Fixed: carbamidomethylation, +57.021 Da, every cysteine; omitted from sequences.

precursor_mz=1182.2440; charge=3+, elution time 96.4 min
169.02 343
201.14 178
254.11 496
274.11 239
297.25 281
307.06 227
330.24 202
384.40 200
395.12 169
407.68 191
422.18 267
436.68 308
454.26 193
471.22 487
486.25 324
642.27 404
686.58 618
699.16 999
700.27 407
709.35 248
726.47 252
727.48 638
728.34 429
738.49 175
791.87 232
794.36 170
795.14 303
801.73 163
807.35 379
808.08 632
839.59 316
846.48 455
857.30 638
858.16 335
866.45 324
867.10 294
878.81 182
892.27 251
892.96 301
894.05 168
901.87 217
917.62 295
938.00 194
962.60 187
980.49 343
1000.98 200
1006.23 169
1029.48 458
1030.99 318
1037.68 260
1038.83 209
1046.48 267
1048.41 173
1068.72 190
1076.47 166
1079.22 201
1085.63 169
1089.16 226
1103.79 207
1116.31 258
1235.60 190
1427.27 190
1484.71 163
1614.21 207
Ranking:
- EAPGVMLIDKREDGGYVTPVECVGDYATFISR (confidence 0.90)
Mods: only the fixed ones | Theoretical neutral mass: 3543.7014 Da | Intensity explained: 20% | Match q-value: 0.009 | Precursor neutral mass: 3543.710 Da
Peak annotations: 201.14 is b2 | 454.26 is b5 | 709.35 is y12++ | 807.35 is y14++ | 839.59 is b23+++ | 857.30 is y7 | 858.16 is y7 iso1 | 866.45 is b16++ | 1006.23 is b19-H2O++ | 1029.48 is y9 | 1046.48 is y19++ | 1103.79 is y20++

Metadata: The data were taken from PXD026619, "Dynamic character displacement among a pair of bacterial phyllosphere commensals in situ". Organisms in this study: Rhizobium sp. Leaf68 and Sphingomonas sp. Leaf257. The peptides come from proteins digested with trypsin. The instrument in this experiment was Orbitrap Fusion; ions were fragmented by HCD. MS2 resolution: low (0.5 m/z tolerance).